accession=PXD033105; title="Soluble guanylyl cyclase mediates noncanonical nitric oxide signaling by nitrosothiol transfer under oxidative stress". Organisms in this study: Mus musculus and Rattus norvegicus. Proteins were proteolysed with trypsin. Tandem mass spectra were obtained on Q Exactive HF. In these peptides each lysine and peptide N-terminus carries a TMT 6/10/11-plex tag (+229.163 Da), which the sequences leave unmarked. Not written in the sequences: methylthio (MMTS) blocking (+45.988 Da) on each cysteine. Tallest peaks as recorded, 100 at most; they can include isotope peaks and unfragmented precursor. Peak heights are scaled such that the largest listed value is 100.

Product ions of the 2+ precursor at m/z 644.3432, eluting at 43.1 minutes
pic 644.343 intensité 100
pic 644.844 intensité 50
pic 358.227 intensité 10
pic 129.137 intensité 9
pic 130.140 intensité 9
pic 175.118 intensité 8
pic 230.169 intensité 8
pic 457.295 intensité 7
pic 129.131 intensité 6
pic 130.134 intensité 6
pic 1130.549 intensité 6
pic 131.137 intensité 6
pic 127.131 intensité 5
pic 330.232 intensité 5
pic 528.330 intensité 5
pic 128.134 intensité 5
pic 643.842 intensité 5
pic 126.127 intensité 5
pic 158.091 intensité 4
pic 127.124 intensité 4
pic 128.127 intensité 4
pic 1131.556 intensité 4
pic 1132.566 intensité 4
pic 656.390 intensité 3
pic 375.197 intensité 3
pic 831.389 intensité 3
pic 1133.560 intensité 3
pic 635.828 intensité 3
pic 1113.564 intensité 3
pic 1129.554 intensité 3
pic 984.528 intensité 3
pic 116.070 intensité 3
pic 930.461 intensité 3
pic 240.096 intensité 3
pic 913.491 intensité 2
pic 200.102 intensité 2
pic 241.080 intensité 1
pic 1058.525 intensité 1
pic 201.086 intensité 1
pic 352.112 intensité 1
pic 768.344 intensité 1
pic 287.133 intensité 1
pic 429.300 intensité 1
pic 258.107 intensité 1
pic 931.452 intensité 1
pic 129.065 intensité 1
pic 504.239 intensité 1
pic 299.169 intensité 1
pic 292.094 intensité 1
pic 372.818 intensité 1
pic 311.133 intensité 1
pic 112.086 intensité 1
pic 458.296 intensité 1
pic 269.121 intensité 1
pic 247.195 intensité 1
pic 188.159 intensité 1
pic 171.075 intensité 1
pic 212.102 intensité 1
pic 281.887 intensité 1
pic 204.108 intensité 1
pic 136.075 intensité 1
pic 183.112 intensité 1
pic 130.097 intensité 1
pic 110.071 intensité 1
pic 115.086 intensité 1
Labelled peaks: 644.343 prec^2 | 644.844 prec^2 isotope | 358.227 b1 | 129.137 reporter | 130.140 reporter | 175.118 y1 | 230.169 tag ion | 457.295 b2 | 129.131 reporter | 130.134 reporter | 131.137 reporter | 127.131 reporter | 330.232 a1 | 528.330 b3 | 128.134 reporter | 126.127 reporter | 158.091 y1-17 | 127.124 reporter | 128.127 reporter | 656.390 b4 | 375.197 y3 | 831.389 y7 | 635.828 prec-17^2 | 1113.564 b8 | 984.528 b7 | 930.461 y8 | 240.096 int QE-18 | 913.491 b6 | 200.102 int AQ | 201.086 int EA | 287.133 y2-17 | 429.300 a2 | 258.107 int QE | 504.239 y4 | 299.169 int VAQ | 112.086 imm R-17 | 458.296 b2 isotope
Best hit: QVAQQEAER (99%)
Modifications: only the fixed ones
Calculated mass: 1286.6782 Da
Backbone bonds with an ion: 8 of 8
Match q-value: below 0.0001
Order taken from the database: none